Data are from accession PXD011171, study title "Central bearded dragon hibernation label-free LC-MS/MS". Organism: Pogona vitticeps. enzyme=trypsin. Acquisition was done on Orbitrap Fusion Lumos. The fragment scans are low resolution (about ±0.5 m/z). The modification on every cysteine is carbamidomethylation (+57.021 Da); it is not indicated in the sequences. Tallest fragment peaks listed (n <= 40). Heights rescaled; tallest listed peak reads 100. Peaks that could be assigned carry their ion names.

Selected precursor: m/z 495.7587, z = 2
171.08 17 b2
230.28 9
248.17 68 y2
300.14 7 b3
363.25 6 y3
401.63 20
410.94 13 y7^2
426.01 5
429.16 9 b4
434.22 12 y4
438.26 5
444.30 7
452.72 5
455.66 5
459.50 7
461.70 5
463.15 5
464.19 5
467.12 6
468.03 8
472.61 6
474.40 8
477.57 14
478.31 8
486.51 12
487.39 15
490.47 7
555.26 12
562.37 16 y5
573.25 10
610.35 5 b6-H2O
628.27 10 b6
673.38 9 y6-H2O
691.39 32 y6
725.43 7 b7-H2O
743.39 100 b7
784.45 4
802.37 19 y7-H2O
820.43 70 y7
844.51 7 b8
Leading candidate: GLEEKADTK [0.99]
Modifications: none | Matched intensity: 68% | Bonds covered: 7 of 8 | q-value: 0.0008 | Residues the ladder does not order: G1-L2